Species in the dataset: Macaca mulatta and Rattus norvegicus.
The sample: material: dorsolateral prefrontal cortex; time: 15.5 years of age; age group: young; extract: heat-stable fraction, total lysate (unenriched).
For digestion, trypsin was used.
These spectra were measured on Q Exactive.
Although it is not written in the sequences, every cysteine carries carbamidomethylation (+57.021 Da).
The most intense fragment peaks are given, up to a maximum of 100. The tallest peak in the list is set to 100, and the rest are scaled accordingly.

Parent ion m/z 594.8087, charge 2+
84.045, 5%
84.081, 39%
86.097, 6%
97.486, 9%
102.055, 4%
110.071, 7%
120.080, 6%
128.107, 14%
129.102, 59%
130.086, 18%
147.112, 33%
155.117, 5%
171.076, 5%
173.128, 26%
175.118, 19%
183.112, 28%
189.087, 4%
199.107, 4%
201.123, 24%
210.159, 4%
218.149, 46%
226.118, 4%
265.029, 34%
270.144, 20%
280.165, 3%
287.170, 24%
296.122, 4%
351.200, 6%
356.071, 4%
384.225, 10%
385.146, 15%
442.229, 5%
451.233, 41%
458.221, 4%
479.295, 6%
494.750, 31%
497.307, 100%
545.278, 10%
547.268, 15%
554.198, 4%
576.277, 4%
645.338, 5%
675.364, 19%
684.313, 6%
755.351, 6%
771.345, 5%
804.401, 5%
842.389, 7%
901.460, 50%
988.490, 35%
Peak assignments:
84.045: imm(E-H2O)
84.081: imm(K-NH3)
102.055: imm(E)
129.102: y1-H2O
130.086: y1-NH3
147.112: y1
171.076: internal TS-H2O
173.128: a2
183.112: b2-H2O
189.087: internal TS
201.123: b2
218.149: y2
270.144: b3-H2O
442.229: y8-H2O^2
451.233: y8^2
458.221: y4-H2O
494.750: y9^2
545.278: y10^2
547.268: y5
675.364: y6
684.313: internal PEKAEE
804.401: y7
901.460: y8
988.490: y9
Proposed peptide: VTSPEKAEEAK (confident)
Mods: none
Chemical formula: C50H85N13O20
Calculated mass: 1187.6034 Da
Error: -0.4 ppm
Intensity explained: 63%
Bonds covered: 8 of 10